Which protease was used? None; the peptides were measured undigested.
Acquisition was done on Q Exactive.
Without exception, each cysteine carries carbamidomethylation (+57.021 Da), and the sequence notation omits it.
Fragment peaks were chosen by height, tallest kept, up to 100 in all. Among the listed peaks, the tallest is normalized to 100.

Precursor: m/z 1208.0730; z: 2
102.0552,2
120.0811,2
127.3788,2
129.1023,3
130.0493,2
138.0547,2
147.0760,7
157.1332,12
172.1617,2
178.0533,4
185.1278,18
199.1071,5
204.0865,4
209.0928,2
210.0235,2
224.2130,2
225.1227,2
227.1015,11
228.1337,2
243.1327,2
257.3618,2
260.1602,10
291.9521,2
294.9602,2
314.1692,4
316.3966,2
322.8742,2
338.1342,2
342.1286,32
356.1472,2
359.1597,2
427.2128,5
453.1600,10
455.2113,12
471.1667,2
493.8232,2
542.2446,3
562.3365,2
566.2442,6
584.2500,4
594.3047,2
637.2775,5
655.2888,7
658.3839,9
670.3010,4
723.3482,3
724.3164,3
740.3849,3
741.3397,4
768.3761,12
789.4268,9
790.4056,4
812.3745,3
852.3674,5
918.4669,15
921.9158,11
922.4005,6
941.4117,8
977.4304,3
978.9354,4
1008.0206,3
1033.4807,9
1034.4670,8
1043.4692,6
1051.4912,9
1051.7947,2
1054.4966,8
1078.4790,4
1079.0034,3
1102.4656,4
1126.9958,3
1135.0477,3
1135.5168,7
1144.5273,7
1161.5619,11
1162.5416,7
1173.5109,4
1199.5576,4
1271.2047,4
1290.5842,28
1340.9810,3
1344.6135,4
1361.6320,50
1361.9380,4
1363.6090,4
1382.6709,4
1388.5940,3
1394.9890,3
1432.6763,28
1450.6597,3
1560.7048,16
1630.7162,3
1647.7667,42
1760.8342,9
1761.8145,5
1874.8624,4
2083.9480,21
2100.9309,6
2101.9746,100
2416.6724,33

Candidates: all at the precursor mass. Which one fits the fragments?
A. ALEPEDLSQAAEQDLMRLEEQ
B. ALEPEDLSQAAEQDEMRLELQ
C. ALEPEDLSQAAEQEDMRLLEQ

B, namely ALEPEDLSQAAEQDEMRLELQ.

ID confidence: secure, 99%
Peak identities:
ion	m/z
y1	147.08
y2	260.16
y5	658.38
y6	789.43
y7	918.47
y8	1033.48
y9	1161.56
y10	1290.58
y11	1361.63
y12	1432.68
y13	1560.70
y14	1647.77
y15	1760.83
y18	2101.97
y18++	1051.49
b2	185.13
b3	314.17
b6	655.29
b7	768.38
b10	1054.50
b13	1382.67
b19++	1078.48
b20++	1135.05
y1-NH3	130.05
y2-NH3	243.13
y9-NH3	1144.53
y11-NH3	1344.61
y14-NH3	1630.72
y18-H2O	2083.95
b6-H2O	637.28
a2	157.13
a7	740.38
prec-NH3++	1199.56
int(EP-CO)	199.11
int(EP-H2O)	209.09
int(EP)	227.10
int(EPE-H2O)	338.13
int(PED)	342.13
int(EPE)	356.15
int(PEDL)	455.21
int(PEDLS)	542.24
int(PEDLSQ)	670.30
imm. E	102.06